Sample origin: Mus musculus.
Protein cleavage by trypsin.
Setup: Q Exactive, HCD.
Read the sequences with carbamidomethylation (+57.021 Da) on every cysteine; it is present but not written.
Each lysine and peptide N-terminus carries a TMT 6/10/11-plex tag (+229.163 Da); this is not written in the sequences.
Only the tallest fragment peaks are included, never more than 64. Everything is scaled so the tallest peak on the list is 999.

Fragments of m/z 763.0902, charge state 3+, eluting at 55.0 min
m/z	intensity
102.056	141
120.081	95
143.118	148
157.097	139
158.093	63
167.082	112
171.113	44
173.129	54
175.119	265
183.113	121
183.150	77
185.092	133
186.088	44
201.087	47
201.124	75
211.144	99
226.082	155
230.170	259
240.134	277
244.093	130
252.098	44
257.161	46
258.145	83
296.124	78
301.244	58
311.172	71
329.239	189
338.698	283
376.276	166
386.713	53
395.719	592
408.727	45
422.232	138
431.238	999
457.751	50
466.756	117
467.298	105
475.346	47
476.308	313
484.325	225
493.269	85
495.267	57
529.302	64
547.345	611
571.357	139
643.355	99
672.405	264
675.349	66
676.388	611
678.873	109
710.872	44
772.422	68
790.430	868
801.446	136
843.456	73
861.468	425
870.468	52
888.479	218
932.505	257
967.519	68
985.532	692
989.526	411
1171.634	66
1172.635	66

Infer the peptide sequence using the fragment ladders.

The neutral mass is 2286.249 Da for the 3+ precursor at m/z 763.0902.

y series, C-terminal end first, starting from the mass of water plus a proton (19.018):
y1 175.119: +156.101 = R
y? 484.325: +309.206 = an unread stretch
y? 571.357: +87.032 = S
y? 672.405: +101.048 = T
y? 801.446: +129.041 = E
y? 888.479: +87.033 = S
y? 985.532: +97.053 = P
Interval from the last y ion to the full peptide (MH+): 1301.72 = an unread stretch

b series, N-terminal end first, starting from the mass of a proton (1.007):
b1 329.239: +328.232 = V with the terminal +229.16
b2 476.308: +147.069 = F
b3 547.345: +71.037 = A
b4 676.388: +129.043 = E
b5 790.430: +114.042 = N
b6 861.468: +71.038 = A
b7 932.505: +71.037 = A
b8 989.526: +57.021 = G

b 989.526 plus y 985.532 differs from the neutral mass plus two protons by 313.21 = an unread stretch

Reading, N- to C-terminus: VFAENAAG<313.21>PSETS<309.206>R (unresolved stretches are given as masses).

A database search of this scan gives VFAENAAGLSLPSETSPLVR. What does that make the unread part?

313.21 Da is LSL, whose residues add up to 313.200.
309.206 Da is PLV, whose residues add up to 309.205.
Calculated mass 2286.242 Da; observed 2286.249 Da.

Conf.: near certain
Fragment matches: Imm-E 102.056, Imm-F 120.081, internal-GL-CO 143.118, internal-PS-CO 157.097, y1-NH3 158.093, internal-PS-H2O 167.082, internal-GL 171.113, internal-LS-CO 173.129, y1 175.119, internal-LS-H2O 183.113, internal-LP-CO 183.150, internal-PS 185.092, internal-NA 186.088, internal-AE 201.087, internal-LS 201.124, internal-LP 211.144, internal-EN-H2O 226.082, tag ion 230.170, internal-GLS-H2O 240.134, internal-EN 244.093, y2-NH3 257.161, internal-GLS 258.145, a1 301.244, b1 329.239, y4-NH3 467.298, b2 476.308, y4 484.325, y9^2+ 493.269, b3 547.345, y5 571.357, y6 672.405, b4 676.388, b5-H2O 772.422, b5 790.430, y7 801.446, b6-H2O 843.456, b6 861.468, y8-H2O 870.468, y8 888.479, b7 932.505, y9-H2O 967.519, y9 985.532, b8 989.526, b10-H2O 1171.634, b10-H2O 13C 1172.635